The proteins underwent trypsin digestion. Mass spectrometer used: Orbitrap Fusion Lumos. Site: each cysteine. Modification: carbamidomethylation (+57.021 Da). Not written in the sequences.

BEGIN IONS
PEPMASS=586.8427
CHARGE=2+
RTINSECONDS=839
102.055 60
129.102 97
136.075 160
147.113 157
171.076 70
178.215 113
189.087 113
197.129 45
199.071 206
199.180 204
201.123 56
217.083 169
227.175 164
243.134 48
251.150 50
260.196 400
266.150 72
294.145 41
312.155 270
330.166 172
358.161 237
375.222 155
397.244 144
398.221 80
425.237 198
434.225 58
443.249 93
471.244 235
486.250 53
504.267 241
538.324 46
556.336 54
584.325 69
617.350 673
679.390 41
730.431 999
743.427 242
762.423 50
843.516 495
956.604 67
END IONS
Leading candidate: ESLLLLEDIK 99%
Chemical formula: C53H93N11O18
Theoretical neutral mass: 1171.6700 Da
Mass error: +0.7 ppm
Intensity explained: 82%
Bonds covered: 8 of 9
Residues the ladder does not order: E1-S2
Peak labels: 102.055 a_1+ | 129.102 y_1-H2O+ | 147.113 y_1+ | 189.087 a_2+ | 199.071 b_2-H2O+ | 199.180 internal LL-CO | 201.123 internal SL | 217.083 b_2+ | 227.175 internal LL | 243.134 internal LE | 260.196 y_2+ | 312.155 b_3-H2O+ | 330.166 b_3+ | 358.161 internal LED | 375.222 y_3+ | 425.237 b_4-H2O+ | 443.249 b_4+ | 471.244 internal LLED | 486.250 y_4-H2O+ | 504.267 y_4+ | 538.324 b_5-H2O+ | 556.336 b_5+ | 617.350 y_5+ | 730.431 y_6+ | 843.516 y_7+ | 956.604 y_8+